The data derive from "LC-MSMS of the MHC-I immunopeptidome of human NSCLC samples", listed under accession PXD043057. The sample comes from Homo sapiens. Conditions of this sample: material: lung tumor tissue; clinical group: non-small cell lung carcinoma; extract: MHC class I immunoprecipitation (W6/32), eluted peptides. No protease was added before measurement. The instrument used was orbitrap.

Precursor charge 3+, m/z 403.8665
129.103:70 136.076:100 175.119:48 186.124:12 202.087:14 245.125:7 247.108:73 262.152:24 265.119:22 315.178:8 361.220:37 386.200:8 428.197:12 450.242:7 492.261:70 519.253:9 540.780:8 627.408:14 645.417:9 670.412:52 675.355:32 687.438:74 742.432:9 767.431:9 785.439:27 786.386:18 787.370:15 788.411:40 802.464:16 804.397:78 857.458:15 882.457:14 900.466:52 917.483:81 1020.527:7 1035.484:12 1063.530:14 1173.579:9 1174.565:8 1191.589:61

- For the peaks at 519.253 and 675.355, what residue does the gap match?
  The two peaks differ by 156.102; this matches arginine (R), residue mass 156.101.

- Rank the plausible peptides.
  EYIEREQSR, probability 0.99

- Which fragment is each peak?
  136.076 = immonium Y | 175.119 = y1 | 245.125 = y2-NH3 | 262.152 = y2 | 265.119 = a2 | 450.242 = y7-H2O++ | 519.253 = y4 | 540.780 = y8++ | 675.355 = y5 | 786.386 = y6-H2O | 787.370 = y6-NH3 | 804.397 = y6 | 917.483 = y7 | 1035.484 = b8